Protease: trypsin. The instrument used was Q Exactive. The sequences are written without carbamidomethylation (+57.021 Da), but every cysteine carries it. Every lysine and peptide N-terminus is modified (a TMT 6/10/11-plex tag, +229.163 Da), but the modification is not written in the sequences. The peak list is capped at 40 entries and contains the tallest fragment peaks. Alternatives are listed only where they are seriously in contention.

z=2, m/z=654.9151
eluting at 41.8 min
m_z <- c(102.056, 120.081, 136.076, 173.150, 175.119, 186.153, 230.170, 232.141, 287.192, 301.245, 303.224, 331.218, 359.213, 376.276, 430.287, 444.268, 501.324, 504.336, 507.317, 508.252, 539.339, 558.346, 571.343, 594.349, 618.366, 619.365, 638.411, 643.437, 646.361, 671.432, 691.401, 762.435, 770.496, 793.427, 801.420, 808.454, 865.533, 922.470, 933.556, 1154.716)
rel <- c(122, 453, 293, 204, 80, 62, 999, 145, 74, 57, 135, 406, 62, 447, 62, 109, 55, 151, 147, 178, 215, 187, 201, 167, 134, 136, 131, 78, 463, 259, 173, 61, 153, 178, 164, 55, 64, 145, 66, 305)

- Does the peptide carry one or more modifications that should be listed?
  No, nothing to report.

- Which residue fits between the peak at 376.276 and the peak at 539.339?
  With a residue mass of 163.063, tyrosine (Y) matches the gap of 163.063.

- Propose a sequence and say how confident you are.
  * TLGGLVYK (99%)

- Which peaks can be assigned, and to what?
  imm Y	136.076
cleaved tag	230.170
a1	303.224
b1	331.218
y1	376.276
b3	501.324
y2	539.339
b4	558.346
y3	638.411
a5	643.437
b5	671.432
b6	770.496
y6	865.533
b7	933.556

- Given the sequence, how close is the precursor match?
  Compared with the calculated m/z (654.9182), the error amounts to -4.7 ppm.

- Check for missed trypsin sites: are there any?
  Missed cleavages: none.

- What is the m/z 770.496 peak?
  m/z 770.496 is due to b6, that is, the first 6 residues (TLGGLV), charge 1+.

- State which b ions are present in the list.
  b1, b3, b4, b5, b6 and b7.